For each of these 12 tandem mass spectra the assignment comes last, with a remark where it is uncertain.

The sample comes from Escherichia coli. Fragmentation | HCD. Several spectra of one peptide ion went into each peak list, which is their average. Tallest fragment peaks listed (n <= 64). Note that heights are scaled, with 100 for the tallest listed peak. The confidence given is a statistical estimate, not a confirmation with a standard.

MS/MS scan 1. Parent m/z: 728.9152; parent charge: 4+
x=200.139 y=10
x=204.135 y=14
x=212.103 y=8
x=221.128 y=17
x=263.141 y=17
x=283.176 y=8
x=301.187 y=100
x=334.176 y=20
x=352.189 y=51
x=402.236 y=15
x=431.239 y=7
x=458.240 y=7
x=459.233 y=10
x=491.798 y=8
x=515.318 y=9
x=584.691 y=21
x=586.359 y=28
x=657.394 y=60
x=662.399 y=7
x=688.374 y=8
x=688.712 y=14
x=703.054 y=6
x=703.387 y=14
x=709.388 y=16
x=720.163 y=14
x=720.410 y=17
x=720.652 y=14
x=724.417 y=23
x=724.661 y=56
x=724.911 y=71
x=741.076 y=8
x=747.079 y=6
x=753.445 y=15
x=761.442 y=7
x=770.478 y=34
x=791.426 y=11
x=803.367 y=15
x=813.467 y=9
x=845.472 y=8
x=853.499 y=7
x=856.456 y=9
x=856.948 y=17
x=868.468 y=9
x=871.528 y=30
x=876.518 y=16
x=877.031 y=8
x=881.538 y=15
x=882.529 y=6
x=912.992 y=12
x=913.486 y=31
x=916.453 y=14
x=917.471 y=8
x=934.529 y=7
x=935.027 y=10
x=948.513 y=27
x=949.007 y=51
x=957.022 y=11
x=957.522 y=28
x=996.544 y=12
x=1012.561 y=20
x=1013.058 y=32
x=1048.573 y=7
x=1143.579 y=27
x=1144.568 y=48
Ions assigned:
y2 +GK: 204.135
y3 +P: 301.187
y4 +T: 402.236
y5 +L: 515.318
y6 +A: 586.359
y7 +A: 657.394
y8 +L: 770.478
y9 +T: 871.528
y17^3: 584.691
b17^2: 957.522
y3-H2O: 283.176
y8-NH3: 753.445
y10-NH3^2: 491.798
b4-NH3: 459.233
b7-NH3: 803.367
b8-NH3: 916.453
b10-H2O: 1143.579
b10-NH3: 1144.568
b14-NH3^2: 791.426
b15-H2O^2: 856.456
b15-NH3^2: 856.948
b16-H2O^2: 912.992
b16-NH3^2: 913.486
b17-H2O^2: 948.513
b17-NH3^2: 949.007
b18-H2O^2: 1012.561
b18-NH3^2: 1013.058
parent-H2O^4: 724.417
parent-NH3^4: 724.661
internal AK: 200.139
parent-NH3^4+i: 724.911
b8-NH3+i: 917.471
Likeliest peptide: QPLHSQELLDPLRAMLAKTLAALTPGK
Posterior probability: 90%
Not ruled out: nothing close

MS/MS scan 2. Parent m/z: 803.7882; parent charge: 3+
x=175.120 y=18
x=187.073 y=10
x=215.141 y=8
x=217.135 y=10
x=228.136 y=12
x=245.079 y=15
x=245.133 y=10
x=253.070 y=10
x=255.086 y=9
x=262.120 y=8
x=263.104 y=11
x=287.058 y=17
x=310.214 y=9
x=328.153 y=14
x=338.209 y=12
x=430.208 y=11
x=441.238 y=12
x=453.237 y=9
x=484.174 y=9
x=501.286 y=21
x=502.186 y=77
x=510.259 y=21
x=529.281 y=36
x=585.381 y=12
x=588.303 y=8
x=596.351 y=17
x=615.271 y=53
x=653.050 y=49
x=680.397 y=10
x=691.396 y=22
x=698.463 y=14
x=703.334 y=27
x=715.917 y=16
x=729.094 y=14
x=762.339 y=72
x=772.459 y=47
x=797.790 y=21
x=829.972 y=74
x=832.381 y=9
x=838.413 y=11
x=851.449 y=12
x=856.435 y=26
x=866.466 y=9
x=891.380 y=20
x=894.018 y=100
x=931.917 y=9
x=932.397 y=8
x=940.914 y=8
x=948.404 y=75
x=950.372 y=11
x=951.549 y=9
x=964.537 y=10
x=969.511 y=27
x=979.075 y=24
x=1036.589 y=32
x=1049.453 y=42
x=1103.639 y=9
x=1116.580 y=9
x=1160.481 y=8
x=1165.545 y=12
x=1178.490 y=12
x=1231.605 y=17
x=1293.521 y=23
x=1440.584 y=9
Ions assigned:
y1 +R: 175.120
y5: 585.381
y6 +I: 698.463
y11^2: 680.397
y12^2 +A: 715.917
y13^2 +L: 772.459
y14^2 +D: 829.972
y15^2 +K: 894.018
y17^2 +GI: 979.075
y18^2 +D: 1036.589
y18^3: 691.396
y19^3 +I: 729.094
b3 +Q[Gln->pyro-Glu]LI: 338.209
b4 +D: 453.237
b5 +G: 510.259
b8 +IKD: 866.466
a3: 310.214
parent-H2O^3: 797.790
Likeliest peptide: Q[Gln->pyro-Glu]LIDGIKDLAVQYRDIPLLSR
Posterior probability: 99%
Not ruled out: nothing close

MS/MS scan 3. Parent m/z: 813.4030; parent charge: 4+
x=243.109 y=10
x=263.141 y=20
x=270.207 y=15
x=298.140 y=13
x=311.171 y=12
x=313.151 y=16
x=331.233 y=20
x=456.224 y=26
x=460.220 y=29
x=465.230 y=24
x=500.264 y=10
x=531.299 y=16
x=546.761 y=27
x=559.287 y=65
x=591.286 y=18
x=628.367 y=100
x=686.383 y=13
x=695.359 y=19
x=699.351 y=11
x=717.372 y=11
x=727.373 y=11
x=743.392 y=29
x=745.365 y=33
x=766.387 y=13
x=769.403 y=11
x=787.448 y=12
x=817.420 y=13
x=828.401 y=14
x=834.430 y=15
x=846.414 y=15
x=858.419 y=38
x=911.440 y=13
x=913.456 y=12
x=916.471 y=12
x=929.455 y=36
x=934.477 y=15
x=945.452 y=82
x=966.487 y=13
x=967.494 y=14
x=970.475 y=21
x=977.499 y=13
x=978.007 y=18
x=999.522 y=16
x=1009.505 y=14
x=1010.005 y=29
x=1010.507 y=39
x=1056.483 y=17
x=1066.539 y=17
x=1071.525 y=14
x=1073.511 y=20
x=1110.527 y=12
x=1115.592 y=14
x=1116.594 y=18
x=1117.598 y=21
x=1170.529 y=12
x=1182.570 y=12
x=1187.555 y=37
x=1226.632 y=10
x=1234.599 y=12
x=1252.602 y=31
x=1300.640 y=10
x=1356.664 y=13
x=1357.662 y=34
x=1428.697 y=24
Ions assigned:
y3 +IAK: 331.233
y6 +PAE: 628.367
y7 +D: 743.392
y8 +D: 858.419
y9 +S: 945.452
y10 +Q: 1073.511
y11 +N: 1187.555
y12 +L: 1300.640
y13 +G: 1357.662
y14 +A: 1428.697
b4: 313.151
b5 +F: 460.220
b6 +V: 559.287
b7 +W: 745.365
b8 +T: 846.414
b10 +TY: 1110.527
b12 +AA: 1252.602
y10-NH3: 1056.483
y11-NH3: 1170.529
b8-H2O: 828.401
b9-H2O: 929.455
b12-H2O: 1234.599
a6: 531.299
a7: 717.372
internal NQ: 243.109
internal PAE: 298.140
Likeliest peptide: PSGAFVWTTYAALQ[Deamidated]SLQAGLNQSDDPAEIAK
Posterior probability: 40%
Not ruled out: PSGAFVWTTYAALQSLQ[Deamidated]AGLNQSDDPAEIAK - 30%; PSGAFVWTTYAALQSLQAGLN[Deamidated]QSDDPAEIAK - 30%
Localization is not certain.

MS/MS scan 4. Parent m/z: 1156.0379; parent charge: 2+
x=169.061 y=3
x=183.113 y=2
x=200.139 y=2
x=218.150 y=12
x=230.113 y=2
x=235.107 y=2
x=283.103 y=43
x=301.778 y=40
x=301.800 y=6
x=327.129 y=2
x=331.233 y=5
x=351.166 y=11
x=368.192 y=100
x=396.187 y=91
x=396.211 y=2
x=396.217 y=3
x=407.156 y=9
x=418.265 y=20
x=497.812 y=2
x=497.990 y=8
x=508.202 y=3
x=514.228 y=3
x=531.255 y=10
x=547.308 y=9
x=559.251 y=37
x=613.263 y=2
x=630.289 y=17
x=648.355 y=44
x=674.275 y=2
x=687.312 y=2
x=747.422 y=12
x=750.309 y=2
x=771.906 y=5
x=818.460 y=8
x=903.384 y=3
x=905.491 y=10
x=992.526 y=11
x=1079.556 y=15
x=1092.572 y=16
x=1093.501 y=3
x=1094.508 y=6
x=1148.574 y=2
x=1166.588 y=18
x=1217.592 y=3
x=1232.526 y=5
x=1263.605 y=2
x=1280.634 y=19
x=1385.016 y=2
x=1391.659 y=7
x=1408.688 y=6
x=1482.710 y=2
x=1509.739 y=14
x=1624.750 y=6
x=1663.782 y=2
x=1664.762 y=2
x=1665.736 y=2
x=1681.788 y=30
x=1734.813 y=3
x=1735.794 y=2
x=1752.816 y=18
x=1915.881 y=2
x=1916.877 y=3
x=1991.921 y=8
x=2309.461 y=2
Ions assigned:
y2 +AK: 218.150
y3 +L: 331.233
y4 +S: 418.265
y5 +E: 547.308
y6 +T: 648.355
y7 +V: 747.422
y8 +A: 818.460
y9 +S: 905.491
y10 +S: 992.526
y11 +S: 1079.556
y12 +S: 1166.588
y13 +N: 1280.634
y14 +Q: 1408.688
y15 +T: 1509.739
y16 +D: 1624.750
y17 +G: 1681.788
y18 +A: 1752.816
y19 +Y: 1915.881
b2 +Q[Gln->pyro-Glu]G: 169.061
b3 +N: 283.103
b4 +I: 396.187
b5 +Y: 559.251
b6 +A: 630.289
b7 +G: 687.312
b9 +DT: 903.384
b12 +QNS: 1232.526
y2-H2O: 200.139
y12-H2O: 1148.574
y13-NH3: 1263.605
y14-NH3: 1391.659
y17-NH3: 1664.762
y18-H2O: 1734.813
y18-NH3: 1735.794
b6-NH3: 613.263
a4: 368.192
a5: 531.255
internal TQ: 230.113
internal YA: 235.107
internal YAGD: 407.156
y19+i: 1916.877
Likeliest peptide: Q[Gln->pyro-Glu]GNIYAGDTQNSSSSAVTESLAK
Posterior probability: 99%
Not ruled out: nothing close

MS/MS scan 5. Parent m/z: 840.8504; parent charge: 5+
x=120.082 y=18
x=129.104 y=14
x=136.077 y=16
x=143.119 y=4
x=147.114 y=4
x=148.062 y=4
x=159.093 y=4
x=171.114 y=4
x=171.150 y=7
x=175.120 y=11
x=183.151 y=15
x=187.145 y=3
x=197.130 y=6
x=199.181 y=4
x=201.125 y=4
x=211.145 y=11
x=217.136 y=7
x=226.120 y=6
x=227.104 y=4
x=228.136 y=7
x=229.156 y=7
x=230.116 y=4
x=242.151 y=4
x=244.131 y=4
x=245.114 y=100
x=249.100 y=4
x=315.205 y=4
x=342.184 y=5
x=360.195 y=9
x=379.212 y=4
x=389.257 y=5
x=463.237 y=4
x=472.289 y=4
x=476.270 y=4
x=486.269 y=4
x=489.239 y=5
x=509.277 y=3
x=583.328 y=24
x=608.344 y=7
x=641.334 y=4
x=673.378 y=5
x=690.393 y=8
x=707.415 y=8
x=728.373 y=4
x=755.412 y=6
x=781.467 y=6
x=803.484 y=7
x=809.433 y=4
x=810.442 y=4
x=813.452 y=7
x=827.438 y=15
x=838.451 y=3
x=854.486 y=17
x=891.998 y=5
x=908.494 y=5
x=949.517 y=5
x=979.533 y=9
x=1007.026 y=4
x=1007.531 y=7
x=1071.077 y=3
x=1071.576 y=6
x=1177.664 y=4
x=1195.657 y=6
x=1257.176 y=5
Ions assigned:
y1 +R: 175.120
y3 +TI: 389.257
y8^2: 472.289
y8^3: 315.205
y15^2: 891.998
y16^2 +D: 949.517
y17^2 +D: 1007.026
y18^2 +K: 1071.077
b3 +QHI: 379.212
b6 +TPI: 690.393
b7 +L: 803.484
y4-H2O: 486.269
y4-NH3^2: 244.131
y7-NH3: 813.452
b2-NH3: 249.100
b4-NH3: 463.237
b6-NH3: 673.378
b15-H2O^2: 827.438
immonium F: 120.082
immonium Y: 136.077
y17^2+i: 1007.531
y18^2+i: 1071.576
Likeliest peptide: QHITPILIN[Deamidated]PDTDLVQFLKDDYTYLAVEIIRGDTIR
Posterior probability: 90%
Not ruled out: nothing close

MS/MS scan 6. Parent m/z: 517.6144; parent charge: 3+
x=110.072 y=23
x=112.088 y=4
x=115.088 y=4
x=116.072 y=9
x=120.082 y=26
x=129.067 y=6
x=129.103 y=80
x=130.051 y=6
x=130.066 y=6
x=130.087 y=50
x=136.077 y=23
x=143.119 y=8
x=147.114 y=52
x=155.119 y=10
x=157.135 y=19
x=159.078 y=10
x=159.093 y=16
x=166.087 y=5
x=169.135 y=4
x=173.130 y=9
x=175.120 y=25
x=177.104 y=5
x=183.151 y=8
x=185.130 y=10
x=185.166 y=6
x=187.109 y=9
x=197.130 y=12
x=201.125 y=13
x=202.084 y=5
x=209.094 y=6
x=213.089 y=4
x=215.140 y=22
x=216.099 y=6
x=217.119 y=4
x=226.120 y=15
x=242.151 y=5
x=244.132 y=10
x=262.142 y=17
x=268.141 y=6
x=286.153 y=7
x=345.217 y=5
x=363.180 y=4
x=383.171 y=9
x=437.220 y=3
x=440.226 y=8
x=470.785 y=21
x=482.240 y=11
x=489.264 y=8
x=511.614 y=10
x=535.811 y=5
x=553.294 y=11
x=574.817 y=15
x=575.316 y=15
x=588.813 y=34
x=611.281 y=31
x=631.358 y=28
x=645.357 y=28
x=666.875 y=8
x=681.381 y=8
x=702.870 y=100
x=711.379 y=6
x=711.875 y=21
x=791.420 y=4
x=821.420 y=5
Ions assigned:
y1 +K: 147.114
y2 +D: 262.142
y8^2: 470.785
b2 +Q[Gln->pyro-Glu]R: 268.141
b3 +D: 383.171
b4 +V: 482.240
b5 +E: 611.281
b7 +PI: 821.420
b8^2 +R: 489.264
b9^2 +Q: 553.294
b10^2 +A: 588.813
b11^2 +L: 645.357
b12^2 +D: 702.870
y1-H2O: 129.103
y1-NH3: 130.087
y2-H2O: 244.132
parent-H2O^3: 511.614
internal AL-CO: 157.135
internal AL: 185.130
immonium R-NH3: 112.088
Likeliest peptide: Q[Gln->pyro-Glu]RDVEPIRQALDK
Posterior probability: 99%
Not ruled out: nothing close

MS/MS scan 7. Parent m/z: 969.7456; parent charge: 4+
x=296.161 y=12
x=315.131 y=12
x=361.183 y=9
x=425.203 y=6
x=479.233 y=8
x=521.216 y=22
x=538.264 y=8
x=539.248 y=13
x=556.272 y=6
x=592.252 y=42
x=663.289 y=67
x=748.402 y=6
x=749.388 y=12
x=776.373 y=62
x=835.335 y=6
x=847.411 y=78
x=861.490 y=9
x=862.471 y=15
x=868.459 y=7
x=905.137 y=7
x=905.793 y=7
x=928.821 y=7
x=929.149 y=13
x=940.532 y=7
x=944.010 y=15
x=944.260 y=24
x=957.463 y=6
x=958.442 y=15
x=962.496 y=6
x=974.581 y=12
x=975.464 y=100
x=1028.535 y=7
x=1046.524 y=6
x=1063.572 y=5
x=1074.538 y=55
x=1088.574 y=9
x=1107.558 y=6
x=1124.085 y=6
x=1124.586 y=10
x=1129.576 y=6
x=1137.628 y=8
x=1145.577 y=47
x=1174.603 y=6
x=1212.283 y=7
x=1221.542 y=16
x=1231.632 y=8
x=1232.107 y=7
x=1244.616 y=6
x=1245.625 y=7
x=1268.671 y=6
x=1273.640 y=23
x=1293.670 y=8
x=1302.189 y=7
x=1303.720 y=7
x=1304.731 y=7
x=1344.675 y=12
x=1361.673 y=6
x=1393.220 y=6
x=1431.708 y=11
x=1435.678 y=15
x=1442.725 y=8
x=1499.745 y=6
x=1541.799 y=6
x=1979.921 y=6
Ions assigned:
y3 +GER: 361.183
y4 +C[Carbamidomethyl]: 521.216
y5 +A: 592.252
y6 +A: 663.289
y7 +L: 776.373
y8 +A: 847.411
y9 +Q: 975.464
y10 +V: 1074.538
y11 +A: 1145.577
y12 +Q: 1273.640
y13 +A: 1344.675
y14 +S: 1431.708
y19: 1979.921
y27^2: 1442.725
y31^3: 1107.558
y34^3 +AEN: 1212.283
b5: 556.272
b24^2: 1302.189
b24^3: 868.459
y9-H2O: 957.463
y9-NH3: 958.442
y9-H2O^2: 479.233
b3-NH3: 296.161
b4-NH3: 425.203
b5-H2O: 538.264
b5-NH3: 539.248
b7-H2O: 748.402
b7-NH3: 749.388
b8-H2O: 861.490
b8-NH3: 862.471
b9-H2O: 974.581
b10-H2O: 1137.628
b11-H2O: 1268.671
b14-NH3: 1541.799
b17-NH3^2: 940.532
b24-NH3^2: 1293.670
b26-NH3^2: 1393.220
internal AEN: 315.131
Likeliest peptide: QIAENPILLYMKGSPKLPSC[Carbamidomethyl]GFSAQAVQALAAC[Carbamidomethyl]GER
Posterior probability: 90%
Not ruled out: nothing close

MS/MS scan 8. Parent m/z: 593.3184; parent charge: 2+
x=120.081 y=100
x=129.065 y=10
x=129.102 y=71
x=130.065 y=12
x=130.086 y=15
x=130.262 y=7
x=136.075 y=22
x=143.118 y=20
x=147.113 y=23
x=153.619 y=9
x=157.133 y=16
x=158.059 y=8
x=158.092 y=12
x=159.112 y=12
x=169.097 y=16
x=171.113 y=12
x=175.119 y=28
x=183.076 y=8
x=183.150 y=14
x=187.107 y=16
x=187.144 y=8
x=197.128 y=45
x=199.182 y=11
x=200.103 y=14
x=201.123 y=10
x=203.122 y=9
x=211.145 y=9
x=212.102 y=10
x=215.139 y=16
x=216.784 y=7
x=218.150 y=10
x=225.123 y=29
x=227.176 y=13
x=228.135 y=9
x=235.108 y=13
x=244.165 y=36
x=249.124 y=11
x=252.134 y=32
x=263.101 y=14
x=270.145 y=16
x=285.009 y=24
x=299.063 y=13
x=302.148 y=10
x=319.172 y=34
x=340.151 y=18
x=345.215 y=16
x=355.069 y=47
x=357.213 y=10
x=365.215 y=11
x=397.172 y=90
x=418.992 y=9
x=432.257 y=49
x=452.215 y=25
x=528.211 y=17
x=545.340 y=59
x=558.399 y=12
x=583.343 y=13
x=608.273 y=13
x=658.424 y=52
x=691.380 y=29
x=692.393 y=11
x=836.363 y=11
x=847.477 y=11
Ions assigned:
y1 +R: 175.119
y3 +GS: 319.172
y4 +L: 432.257
y5 +L: 545.340
y6 +L: 658.424
b2 +Q[Gln->pyro-Glu]I: 225.123
b3 +D: 340.151
b4 +G: 397.172
b5 +M: 528.211
y1-NH3: 158.092
y3-NH3: 302.148
a2: 197.128
Likeliest peptide: Q[Gln->pyro-Glu]IDGMLLLGSR
Posterior probability: 99%
Not ruled out: nothing close

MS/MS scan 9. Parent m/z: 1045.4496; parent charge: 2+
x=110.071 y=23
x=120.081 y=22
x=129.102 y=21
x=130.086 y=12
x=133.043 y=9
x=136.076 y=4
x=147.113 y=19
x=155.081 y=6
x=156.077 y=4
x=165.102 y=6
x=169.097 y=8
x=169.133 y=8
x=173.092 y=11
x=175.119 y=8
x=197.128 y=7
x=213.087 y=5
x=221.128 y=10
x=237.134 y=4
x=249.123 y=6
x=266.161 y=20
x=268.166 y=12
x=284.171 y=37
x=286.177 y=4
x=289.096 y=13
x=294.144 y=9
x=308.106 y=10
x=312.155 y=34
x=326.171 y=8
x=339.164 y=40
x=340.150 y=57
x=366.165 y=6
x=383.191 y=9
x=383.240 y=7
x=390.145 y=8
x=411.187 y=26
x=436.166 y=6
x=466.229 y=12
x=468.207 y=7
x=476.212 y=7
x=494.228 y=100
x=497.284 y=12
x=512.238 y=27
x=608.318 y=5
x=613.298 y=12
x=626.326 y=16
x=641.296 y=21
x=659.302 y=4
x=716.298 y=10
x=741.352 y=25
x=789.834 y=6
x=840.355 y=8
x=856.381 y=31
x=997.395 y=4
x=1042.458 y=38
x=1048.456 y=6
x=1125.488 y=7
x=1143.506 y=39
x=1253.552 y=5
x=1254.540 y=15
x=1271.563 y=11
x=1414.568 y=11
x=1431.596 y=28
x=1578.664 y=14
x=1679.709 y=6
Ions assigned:
y1 +K: 147.113
y2 +H: 284.171
y3 +V: 383.240
y4 +N: 497.284
y5 +E: 626.326
y6 +D: 741.352
y7 +D: 856.381
y8 +W: 1042.458
y9 +T: 1143.506
y10 +Q: 1271.563
y11 +C[Carbamidomethyl]: 1431.596
y11^2: 716.298
y12 +F: 1578.664
y12^2: 789.834
y13 +T: 1679.709
y13^2: 840.355
b3 +Q[Gln->pyro-Glu]N[Deamidated]L: 340.150
b4 +A: 411.187
b5 +T: 512.238
b6 +F: 659.302
y1-H2O: 129.102
y1-NH3: 130.086
y2-H2O: 266.161
y5-H2O: 608.318
y9-H2O: 1125.488
y10-H2O: 1253.552
y10-NH3: 1254.540
y11-NH3: 1414.568
b5-H2O: 494.228
b6-H2O: 641.296
a3: 312.155
a4: 383.191
internal AT-H2O: 155.081
internal AT: 173.092
internal TF-CO: 221.128
internal VH: 237.134
internal TF: 249.123
internal LAT-H2O: 268.166
internal LAT: 286.177
internal C[Carbamidomethyl]Q: 289.096
internal FC[Carbamidomethyl]: 308.106
internal C[Carbamidomethyl]QT: 390.145
internal FC[Carbamidomethyl]Q: 436.166
immonium H: 110.071
immonium F: 120.081
immonium C(cam): 133.043
Likeliest peptide: Q[Gln->pyro-Glu]N[Deamidated]LATFC[Carbamidomethyl]QTWDDENVHK
Posterior probability: 99%
Not ruled out: nothing close

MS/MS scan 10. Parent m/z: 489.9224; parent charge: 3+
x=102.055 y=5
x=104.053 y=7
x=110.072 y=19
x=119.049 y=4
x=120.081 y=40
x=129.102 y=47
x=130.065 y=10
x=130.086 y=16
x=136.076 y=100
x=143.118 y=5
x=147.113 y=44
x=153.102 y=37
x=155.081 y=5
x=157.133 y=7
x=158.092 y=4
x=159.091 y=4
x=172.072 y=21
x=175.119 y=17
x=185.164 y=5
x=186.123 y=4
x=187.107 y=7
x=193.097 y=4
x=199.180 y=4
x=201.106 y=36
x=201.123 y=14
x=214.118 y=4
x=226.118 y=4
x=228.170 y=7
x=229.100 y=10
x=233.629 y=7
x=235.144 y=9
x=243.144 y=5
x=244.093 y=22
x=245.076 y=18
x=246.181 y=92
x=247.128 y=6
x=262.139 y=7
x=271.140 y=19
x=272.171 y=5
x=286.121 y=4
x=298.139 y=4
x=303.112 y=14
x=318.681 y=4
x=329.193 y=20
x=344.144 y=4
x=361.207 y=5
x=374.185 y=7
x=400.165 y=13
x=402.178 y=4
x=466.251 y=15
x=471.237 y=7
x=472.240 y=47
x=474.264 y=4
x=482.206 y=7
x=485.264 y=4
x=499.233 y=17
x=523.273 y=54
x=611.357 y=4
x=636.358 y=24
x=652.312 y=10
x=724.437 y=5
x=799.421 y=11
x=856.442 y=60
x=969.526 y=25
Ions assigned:
y1 +R: 175.119
y2 +P: 272.171
y3 +G: 329.193
y4 +H: 466.251
y4^2: 233.629
y5 +G: 523.273
y5^2: 262.139
y6 +I: 636.358
y6^2: 318.681
y7 +Y: 799.421
y8 +G: 856.442
y9 +L: 969.526
y9^2: 485.264
b2 +PM: 229.100
b3 +G: 286.121
b4 +N: 400.165
b5 +V: 499.233
y1-NH3: 158.092
b5-NH3: 482.206
b7-NH3: 652.312
a2: 201.106
a5: 471.237
internal GP: 155.081
internal GN: 172.072
internal NV-CO: 186.123
internal NV: 214.118
internal GNV: 271.140
internal MGN: 303.112
internal MGNV: 402.178
immonium M: 104.053
immonium H: 110.072
immonium Y: 136.076
Likeliest peptide: PMGNVLGYIGHGPR
Posterior probability: 99%
Not ruled out: nothing close

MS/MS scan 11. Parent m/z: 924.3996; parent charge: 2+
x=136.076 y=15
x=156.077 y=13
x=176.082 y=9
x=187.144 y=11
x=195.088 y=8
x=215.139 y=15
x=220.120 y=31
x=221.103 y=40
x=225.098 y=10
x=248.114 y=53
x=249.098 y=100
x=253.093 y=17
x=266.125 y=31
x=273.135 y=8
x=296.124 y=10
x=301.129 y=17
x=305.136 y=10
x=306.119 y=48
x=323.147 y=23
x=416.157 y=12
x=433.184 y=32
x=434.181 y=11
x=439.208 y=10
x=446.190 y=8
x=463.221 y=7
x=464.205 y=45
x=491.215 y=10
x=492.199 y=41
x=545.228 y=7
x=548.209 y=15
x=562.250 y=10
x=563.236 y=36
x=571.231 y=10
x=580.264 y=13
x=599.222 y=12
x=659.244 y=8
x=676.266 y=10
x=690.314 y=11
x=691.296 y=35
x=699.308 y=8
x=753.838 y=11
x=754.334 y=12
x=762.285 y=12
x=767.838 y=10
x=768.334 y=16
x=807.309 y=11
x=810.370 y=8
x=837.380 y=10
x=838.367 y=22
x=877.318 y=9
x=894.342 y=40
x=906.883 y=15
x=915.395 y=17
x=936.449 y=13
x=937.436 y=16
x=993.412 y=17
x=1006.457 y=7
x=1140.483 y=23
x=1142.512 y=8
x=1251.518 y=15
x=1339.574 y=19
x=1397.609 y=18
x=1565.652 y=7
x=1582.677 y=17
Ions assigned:
y2 +YN: 296.124
y3 +H: 433.184
y4 +D: 548.209
y5 +Q: 676.266
y6 +M: 807.309
y7 +S: 894.342
y8 +V: 993.412
y9 +F: 1140.483
y11 +AQ: 1339.574
y13 +GW: 1582.677
b2 +QH: 266.125
b3 +G: 323.147
b5 +WA: 580.264
y3-NH3: 416.157
y5-NH3: 659.244
y7-NH3: 877.318
y10-NH3: 1251.518
y13-NH3: 1565.652
b2-H2O: 248.114
b2-NH3: 249.098
b3-H2O: 305.136
b3-NH3: 306.119
b4-H2O: 491.215
b4-NH3: 492.199
b5-H2O: 562.250
b5-NH3: 563.236
b6-H2O: 690.314
b6-NH3: 691.296
b7-H2O: 837.380
b7-NH3: 838.367
b8-H2O: 936.449
b8-NH3: 937.436
b12-H2O: 1397.609
b12-H2O^2: 699.308
b13-H2O^2: 767.838
b13-NH3^2: 768.334
parent-H2O^2: 915.395
internal HG: 195.088
internal DH-CO: 225.098
internal DH: 253.093
internal HY-CO: 273.135
internal HY: 301.129
immonium Y: 136.076
y3+i: 434.181
Likeliest peptide: QHGWAQFVSMQDHYN
Posterior probability: 99%
Not ruled out: nothing close

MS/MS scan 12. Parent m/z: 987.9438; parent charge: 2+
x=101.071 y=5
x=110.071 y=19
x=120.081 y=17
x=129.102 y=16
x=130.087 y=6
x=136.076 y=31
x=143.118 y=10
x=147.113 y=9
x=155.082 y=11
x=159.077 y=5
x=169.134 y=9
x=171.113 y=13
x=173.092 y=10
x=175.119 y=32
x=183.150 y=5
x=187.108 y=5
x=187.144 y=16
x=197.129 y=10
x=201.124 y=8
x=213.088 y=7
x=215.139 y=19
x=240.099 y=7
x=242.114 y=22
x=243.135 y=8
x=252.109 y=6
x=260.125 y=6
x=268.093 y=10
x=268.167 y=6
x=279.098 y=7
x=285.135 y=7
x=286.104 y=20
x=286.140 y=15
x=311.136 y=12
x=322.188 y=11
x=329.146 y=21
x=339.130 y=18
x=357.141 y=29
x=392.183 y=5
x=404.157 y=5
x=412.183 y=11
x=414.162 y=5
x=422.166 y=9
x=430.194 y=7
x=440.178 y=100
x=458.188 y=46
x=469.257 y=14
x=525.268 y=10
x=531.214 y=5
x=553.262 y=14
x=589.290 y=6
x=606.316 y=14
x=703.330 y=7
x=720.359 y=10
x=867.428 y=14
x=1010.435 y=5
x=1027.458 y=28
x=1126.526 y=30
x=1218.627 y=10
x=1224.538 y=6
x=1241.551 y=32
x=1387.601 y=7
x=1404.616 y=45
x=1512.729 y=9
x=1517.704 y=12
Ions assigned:
y1 +R: 175.119
y2 +F: 322.188
y3 +F: 469.257
y4 +H: 606.316
y5 +N: 720.359
y6 +F: 867.428
y7 +C[Carbamidomethyl]: 1027.458
y8 +V: 1126.526
y9 +D: 1241.551
y10 +Y: 1404.616
y11 +I: 1517.704
b3 +Q[Gln->pyro-Glu]SS: 286.104
b4 +A: 357.141
b5 +T: 458.188
y4-NH3: 589.290
y5-NH3: 703.330
y7-NH3: 1010.435
y9-NH3: 1224.538
y10-NH3: 1387.601
b3-H2O: 268.093
b4-H2O: 339.130
b5-H2O: 440.178
b6-H2O: 553.262
a4: 329.146
a5: 430.194
internal AT-H2O: 155.082
internal SA: 159.077
internal AT: 173.092
internal TI-CO: 187.144
internal TI-H2O: 197.129
internal TI: 215.139
internal SAT-H2O: 242.114
internal NH: 252.109
internal SAT: 260.125
internal YD: 279.098
internal HF: 285.135
internal IYD: 392.183
immonium H: 110.071
immonium F: 120.081
immonium Y: 136.076
Likeliest peptide: Q[Gln->pyro-Glu]SSATIYDVC[Carbamidomethyl]FNHFFR
Posterior probability: 99%
Not ruled out: nothing close